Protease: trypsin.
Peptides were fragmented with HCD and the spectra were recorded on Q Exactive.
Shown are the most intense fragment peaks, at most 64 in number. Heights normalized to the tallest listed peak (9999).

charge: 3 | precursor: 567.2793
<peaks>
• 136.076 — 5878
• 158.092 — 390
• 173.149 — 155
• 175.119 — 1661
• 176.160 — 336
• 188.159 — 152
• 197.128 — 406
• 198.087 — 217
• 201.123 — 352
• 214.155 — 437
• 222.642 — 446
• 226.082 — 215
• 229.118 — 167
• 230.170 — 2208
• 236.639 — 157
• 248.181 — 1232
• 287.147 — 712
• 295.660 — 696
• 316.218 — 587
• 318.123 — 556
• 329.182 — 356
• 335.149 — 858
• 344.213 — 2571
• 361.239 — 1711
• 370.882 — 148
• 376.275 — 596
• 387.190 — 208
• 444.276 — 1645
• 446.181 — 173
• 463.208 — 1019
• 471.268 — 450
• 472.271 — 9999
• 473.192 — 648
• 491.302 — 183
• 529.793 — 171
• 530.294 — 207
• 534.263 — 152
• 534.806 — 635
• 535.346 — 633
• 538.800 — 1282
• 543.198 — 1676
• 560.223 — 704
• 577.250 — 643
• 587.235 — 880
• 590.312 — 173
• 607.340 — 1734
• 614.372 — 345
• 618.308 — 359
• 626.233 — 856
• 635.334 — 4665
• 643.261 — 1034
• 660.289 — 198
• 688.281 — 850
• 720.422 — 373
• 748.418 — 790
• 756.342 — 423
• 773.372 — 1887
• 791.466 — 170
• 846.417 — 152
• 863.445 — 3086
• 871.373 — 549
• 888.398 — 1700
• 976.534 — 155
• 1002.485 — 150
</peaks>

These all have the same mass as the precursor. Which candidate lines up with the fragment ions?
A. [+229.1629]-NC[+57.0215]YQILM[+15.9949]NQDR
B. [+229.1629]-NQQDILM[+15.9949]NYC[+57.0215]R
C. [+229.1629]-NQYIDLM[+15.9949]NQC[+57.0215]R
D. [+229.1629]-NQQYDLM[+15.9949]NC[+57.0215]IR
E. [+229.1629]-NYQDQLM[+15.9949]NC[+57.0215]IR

Answer: C, [+229.1629]-NQYIDLM[+15.9949]NQC[+57.0215]R. A count of matched b and y ions gives 2 for A, 4 for B, 10 for C, 3 for D and 3 for E.

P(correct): 90%
Identified fragments: y1 (175.119); y2 (335.149); y3 (463.208); y4 (577.250); b1 (344.213); b2 (472.271); b3 (635.334); b4 (748.418); b5 (863.445); b6 (976.534); y1-NH3 (158.092); y2-NH3 (318.123); y3-NH3 (446.181); y4-NH3 (560.223); y5-CH4SO (660.289); y6-CH4SO (773.372); y7-CH4SO (888.398); b3-NH3 (618.308); b5-NH3 (846.417); a1 (316.218); a2 (444.276); a3 (607.340); a4 (720.422); int ID-CO (201.123); int ID (229.118); imm Y (136.076); whole tag (230.170)